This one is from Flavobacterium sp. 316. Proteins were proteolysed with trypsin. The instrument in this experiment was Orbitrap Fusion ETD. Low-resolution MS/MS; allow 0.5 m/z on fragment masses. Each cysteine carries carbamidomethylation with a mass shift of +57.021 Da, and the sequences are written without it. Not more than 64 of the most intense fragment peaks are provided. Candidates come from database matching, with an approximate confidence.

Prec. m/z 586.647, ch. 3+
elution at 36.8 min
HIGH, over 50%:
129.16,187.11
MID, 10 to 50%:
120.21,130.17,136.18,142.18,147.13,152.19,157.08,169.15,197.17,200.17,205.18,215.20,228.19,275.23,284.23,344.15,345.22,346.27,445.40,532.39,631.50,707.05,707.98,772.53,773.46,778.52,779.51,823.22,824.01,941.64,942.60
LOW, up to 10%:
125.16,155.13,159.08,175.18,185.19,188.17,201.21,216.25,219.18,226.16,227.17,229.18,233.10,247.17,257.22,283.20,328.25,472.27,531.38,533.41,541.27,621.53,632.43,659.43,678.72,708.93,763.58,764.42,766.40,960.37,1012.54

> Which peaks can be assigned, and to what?
147.13 [y1 +K], 275.23 [y2 +K], 346.27 [y3 +A], 445.40 [y4 +V], 532.39 [y5 +S], 631.50 [y6 +V], 778.52 [y7 +F], 941.64 [y8 +Y], 772.53 [y14^2+], 823.22 [y15^2+ +T], 215.20 [b2 +LT], 345.22 [b7^2+], 129.16 [y1-H2O], 257.22 [y2-H2O], 763.58 [y14-H2O^2+], 197.17 [b2-H2O], 187.11 [a2], 707.05 [y13^2+ or b13^2+], 120.21 [imm(F)], 136.18 [imm(Y)], 533.41 [y5 M+1], 632.43 [y6 M+1], 942.60 [y8 M+1]

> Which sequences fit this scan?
{"LTMGDGNKYFVSVAKK": "secure, 99%"}